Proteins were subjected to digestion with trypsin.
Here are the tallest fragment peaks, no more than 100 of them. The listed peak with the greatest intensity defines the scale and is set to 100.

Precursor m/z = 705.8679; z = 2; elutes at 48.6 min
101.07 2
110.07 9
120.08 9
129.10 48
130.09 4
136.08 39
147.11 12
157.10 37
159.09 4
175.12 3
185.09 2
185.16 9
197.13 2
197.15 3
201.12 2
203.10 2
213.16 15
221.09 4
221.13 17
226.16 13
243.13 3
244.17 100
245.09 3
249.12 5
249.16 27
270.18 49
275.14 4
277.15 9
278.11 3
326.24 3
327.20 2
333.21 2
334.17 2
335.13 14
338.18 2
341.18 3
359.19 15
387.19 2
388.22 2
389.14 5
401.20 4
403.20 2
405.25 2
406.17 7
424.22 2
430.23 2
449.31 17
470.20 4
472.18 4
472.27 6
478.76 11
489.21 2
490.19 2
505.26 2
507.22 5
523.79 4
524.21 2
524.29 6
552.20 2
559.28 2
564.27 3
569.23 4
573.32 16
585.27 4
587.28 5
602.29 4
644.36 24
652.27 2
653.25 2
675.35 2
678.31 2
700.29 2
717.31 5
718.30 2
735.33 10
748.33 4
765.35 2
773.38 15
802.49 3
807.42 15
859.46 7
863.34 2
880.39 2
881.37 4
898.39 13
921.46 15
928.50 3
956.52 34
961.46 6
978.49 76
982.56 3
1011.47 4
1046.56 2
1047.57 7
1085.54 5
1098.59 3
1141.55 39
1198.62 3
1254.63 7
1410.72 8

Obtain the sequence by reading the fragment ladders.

The 2+ precursor at m/z 705.8679 corresponds to a neutral mass of 1409.721 Da.

The y-ion series, read from the C-terminus, with a start of 19.018 (water plus a proton):
y1 147.11: +128.09 = K
y2 244.17: +97.06 = P
y3 359.19: +115.02 = D
y4 472.27: +113.08 = L/I
y5 573.32: +101.05 = T
y6 644.36: +71.04 = A
y7 807.42: +163.06 = Y
y8 921.46: +114.04 = N
y9 978.49: +57.03 = G
y10 1141.55: +163.06 = Y
y11 1254.63: +113.08 = L/I
From the last y ion to the whole peptide (MH+): 156.10 = tentatively R, or G + V, order unknown

Reading the b ions from the N-terminus, with a proton (1.007) as the start:
b(n) 157.10: +156.09 = tentatively R, or G + V, order unknown
b(n) 270.18: +113.08 = L/I

These steps get as far as <156.09>LYGNYATLDPK, leaving the gaps open. Any L could be I.

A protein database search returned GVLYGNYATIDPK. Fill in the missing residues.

156.09 Da is GV, whose residues add up to 156.090.
The peptide's calculated mass is 1409.719 Da.

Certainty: very strong
Explained peaks:
a2	129.10
y1-NH3	130.09
imm. Y	136.08
y1	147.11
b2	157.10
internal VL-CO	185.16
internal VL	213.16
internal YG	221.09
y2-H2O	226.16
y2	244.17
internal LY-CO	249.16
b3	270.18
internal LY	277.15
internal NY	278.11
internal LYG	334.17
internal YGN	335.13
y3-H2O	341.18
y3	359.19
internal ATID	401.20
internal GNYA	406.17
y4	472.27
y5	573.32
b6-NH3	587.28
y6	644.36
y7	807.42
y8	921.46
y9-NH3	961.46
y9	978.49
y10	1141.55
y11	1254.63
precursor	1410.72